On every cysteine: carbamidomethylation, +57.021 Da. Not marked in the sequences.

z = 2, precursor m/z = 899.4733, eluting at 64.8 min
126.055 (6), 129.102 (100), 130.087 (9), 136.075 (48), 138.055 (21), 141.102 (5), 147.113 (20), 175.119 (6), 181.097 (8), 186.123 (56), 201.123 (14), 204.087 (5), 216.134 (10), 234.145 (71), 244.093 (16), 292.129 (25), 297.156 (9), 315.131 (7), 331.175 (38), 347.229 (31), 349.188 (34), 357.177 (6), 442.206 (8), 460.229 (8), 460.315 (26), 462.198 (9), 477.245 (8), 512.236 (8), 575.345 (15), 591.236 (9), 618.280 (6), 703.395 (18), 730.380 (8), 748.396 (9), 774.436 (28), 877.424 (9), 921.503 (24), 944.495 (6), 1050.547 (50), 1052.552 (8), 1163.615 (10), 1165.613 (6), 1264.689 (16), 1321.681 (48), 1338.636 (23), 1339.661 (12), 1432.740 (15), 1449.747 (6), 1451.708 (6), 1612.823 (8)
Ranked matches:
1) GKYQGTIEFAQDIISK: 99%
Theoretical neutral mass: 1796.9309 Da
Explained intensity: 86%
Bond coverage: 14 of 15
Source protein: VWFD domain-containing protein (DPMN_085264, A0A9D3YFR2)
Protein's organism: Dreissena polymorpha
Observed mass: 1796.932 Da
Labelled peaks: {"y1": 147.113, "y2": 234.145, "y3": 347.229, "y4": 460.315, "y5": 575.345, "y6": 703.395, "y7": 774.436, "y8": 921.503, "y9": 1050.547, "y10": 1163.615, "y11": 1264.689, "y12": 1321.681, "y13": 1449.747, "y14": 1612.823, "b2": 186.123, "b3": 349.188, "b4": 477.245, "b7": 748.396, "b12": 1338.636, "b13": 1451.708, "y1-H2O": 129.102, "y1-NH3": 130.087, "y2-H2O": 216.134, "y13-NH3": 1432.740, "b3-H2O": 331.175, "b6-NH3": 618.280, "b7-H2O": 730.380, "int(IS)": 201.123, "int(QD)": 244.093, "int(YQ)": 292.129, "int(AQD)": 315.131, "int(QDI)": 357.177, "int(FAQD)": 462.198, "immonium Y": 136.075}

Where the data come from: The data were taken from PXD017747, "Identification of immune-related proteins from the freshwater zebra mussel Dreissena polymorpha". The sample was obtained from Dreissena polymorpha. The proteins were cleaved with trypsin. The spectra were recorded on Q Exactive HF.